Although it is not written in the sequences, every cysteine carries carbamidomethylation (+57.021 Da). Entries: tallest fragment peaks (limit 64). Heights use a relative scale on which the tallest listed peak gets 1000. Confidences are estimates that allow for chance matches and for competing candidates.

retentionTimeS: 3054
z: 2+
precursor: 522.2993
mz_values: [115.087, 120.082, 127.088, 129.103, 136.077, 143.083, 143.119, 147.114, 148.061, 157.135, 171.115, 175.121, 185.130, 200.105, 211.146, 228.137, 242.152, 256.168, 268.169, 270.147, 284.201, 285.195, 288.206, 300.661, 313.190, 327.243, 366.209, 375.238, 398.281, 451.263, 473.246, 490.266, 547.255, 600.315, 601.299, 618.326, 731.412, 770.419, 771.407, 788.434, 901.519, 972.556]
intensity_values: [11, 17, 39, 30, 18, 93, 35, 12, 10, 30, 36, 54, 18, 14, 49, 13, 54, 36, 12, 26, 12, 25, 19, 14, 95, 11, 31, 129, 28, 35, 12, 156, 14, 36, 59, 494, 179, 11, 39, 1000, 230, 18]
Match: AALGIQDSLR (99%)
PTMs: none; Theoretical neutral mass: 1042.5771 Da; Explained intensity: 91%; Bonds covered: 9 of 9; Order not shown by the fragments: none
Matched peaks:
  175.121 y1
  288.206 y2
  375.238 y3
  490.266 y4
  618.326 y5
  731.412 y6
  366.209 y6^2+
  788.434 y7
  901.519 y8
  451.263 y8^2+
  972.556 y9
  143.083 b2
  256.168 b3
  313.190 b4
  600.315 y5-H2O
  601.299 y5-NH3
  300.661 y5-H2O^2+
  770.419 y7-H2O
  771.407 y7-NH3
  115.087 a2
  285.195 a4
  143.119 int(LG-CO)
  157.135 int(AL-CO)
  171.115 int(LG)
  185.130 int(AL)
  242.152 int(IQ)
  284.201 int(LGI)

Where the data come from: Proteolysis was carried out with trypsin. Setup: Orbitrap Fusion Lumos, HCD.